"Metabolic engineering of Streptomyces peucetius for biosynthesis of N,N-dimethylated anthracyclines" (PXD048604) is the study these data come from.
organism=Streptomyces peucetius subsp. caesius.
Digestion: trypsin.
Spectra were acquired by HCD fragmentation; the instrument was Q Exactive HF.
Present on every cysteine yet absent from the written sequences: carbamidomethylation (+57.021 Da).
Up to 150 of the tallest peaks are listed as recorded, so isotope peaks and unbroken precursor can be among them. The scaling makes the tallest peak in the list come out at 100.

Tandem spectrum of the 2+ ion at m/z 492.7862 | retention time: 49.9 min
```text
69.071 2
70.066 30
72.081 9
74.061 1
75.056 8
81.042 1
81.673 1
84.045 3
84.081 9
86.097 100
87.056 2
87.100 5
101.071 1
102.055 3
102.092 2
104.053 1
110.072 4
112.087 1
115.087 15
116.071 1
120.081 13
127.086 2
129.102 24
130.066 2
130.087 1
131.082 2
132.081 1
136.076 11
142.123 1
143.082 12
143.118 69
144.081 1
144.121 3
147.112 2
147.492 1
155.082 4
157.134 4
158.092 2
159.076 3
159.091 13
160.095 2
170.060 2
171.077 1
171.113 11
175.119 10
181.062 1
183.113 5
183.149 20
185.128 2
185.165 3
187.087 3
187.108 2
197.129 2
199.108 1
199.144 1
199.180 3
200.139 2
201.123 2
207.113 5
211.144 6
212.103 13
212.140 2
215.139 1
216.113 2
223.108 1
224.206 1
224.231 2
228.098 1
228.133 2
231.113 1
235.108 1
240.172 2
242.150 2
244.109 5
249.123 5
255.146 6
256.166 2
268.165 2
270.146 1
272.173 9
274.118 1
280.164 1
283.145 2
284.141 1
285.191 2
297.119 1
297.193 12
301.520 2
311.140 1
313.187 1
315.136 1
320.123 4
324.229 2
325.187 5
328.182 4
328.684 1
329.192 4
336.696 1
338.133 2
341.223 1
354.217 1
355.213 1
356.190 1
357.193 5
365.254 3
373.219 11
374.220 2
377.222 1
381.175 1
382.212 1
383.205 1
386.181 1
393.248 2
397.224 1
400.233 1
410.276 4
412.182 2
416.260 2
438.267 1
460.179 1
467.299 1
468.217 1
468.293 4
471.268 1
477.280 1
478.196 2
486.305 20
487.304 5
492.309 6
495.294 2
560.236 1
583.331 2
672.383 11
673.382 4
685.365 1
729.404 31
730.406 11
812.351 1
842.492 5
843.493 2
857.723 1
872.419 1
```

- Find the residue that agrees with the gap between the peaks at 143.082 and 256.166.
  The peaks are 113.084 apart, matching leucine or isoleucine (L/I) with residue mass 113.084.

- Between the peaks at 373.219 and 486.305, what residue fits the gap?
  Between the peaks lies a gap of 113.086, matching leucine or isoleucine (L/I), for which the residue mass is 113.084.

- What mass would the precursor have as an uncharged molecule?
  The neutral mass is 983.558 Da, from (m/z − 1.00728) × 2.

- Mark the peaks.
  - 175.119: y1 +R
- 272.173: y2 +P
- 373.219: y3 +T
- 486.305: y4 +L
- 672.383: y5 +W
- 336.696: y5(2+)
- 729.404: y6 +G
- 842.492: y7 +L
- 143.082: b2 +AA
- 256.166: b3 +L
- 313.187: b4 +G
- 158.092: y1-NH3
- 255.146: y2-NH3
- 355.213: y3-H2O
- 356.190: y3-NH3
- 468.293: y4-H2O
- 328.182: y5-NH3(2+)
- 115.087: a2
- 285.191: a4
- 143.118: LG-CO internal
- 157.134: AL-CO internal
- 171.113: LG internal
- 185.128: AL internal
- 197.129: LT-H2O internal
- 199.108: TP internal
- 215.139: LT internal
- 216.113: GW-CO internal
- 242.150: ALG internal
- 244.109: GW internal
- 357.193: LGW internal
- 70.066: Imm-P
- 74.061: Imm-T
- 86.097: Imm-L/I
- 112.087: Imm-R-NH3
- 159.091: Imm-W
- 87.100: Imm-L/I isotope
- 144.121: LG-CO internal isotope
- 160.095: Imm-W isotope
- 328.684: y5-NH3(2+) isotope
- 374.220: y3 isotope
- 487.304: y4 isotope
- 673.382: y5 isotope
- 730.406: y6 isotope
- 843.493: y7 isotope

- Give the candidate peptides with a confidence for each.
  {"AALGWLTPR": "very strong, 99%"}

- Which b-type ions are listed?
  b2, b3 and b4.

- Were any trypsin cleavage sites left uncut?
  Zero missed sites.

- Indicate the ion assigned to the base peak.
  At m/z 86.097 the ion is Imm-L/I, which denotes the immonium ion of leucine or isoleucine.

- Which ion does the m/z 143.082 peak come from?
  At m/z 143.082: b2, corresponding to the first 2 residues (AA), charge 1+.